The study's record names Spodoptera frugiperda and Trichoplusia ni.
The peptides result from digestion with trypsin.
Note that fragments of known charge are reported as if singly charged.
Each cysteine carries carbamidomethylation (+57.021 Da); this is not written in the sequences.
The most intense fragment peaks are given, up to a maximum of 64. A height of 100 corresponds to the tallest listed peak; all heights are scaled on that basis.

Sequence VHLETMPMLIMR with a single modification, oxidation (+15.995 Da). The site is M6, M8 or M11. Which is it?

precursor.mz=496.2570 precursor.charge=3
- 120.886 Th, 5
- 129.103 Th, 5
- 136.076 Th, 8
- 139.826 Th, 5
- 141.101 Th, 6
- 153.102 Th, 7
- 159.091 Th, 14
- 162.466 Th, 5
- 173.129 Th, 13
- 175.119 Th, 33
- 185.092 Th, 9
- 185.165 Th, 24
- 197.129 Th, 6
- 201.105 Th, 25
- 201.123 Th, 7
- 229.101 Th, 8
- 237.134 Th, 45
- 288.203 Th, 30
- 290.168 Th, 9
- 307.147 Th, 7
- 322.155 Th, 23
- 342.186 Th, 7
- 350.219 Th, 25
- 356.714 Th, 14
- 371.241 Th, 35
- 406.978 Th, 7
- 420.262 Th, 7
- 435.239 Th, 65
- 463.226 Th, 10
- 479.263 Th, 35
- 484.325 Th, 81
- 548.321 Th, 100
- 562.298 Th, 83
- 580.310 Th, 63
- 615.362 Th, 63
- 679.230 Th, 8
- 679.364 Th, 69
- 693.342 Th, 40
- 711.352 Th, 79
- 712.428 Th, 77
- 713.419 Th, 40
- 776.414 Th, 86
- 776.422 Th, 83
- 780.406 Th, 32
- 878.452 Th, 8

The site turns out to be M11: VHLETMPMLIM[Oxidation]R. On the basis of y2 at 322.155, y3 at 435.239 and y4 at 548.321, the site that fits is M11, not M8. The observation of y4 at 548.321, b6 at 711.352 and y6 at 776.414 is consistent with M11 and inconsistent with M6.

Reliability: 99%
Fragment annotation: 175.119 -> y1, 201.105 -> int(MP-CO), 229.101 -> int(MP), 237.134 -> b2, 322.155 -> y2, 342.186 -> int(PML), 350.219 -> b3, 371.241 -> y3-CH4SO, 435.239 -> y3, 479.263 -> b4, 484.325 -> y4-CH4SO, 548.321 -> y4, 562.298 -> b5-H2O, 580.310 -> b5, 615.362 -> y5-CH4SO, 679.364 -> y5, 693.342 -> b6-H2O, 711.352 -> b6, 776.414 -> y6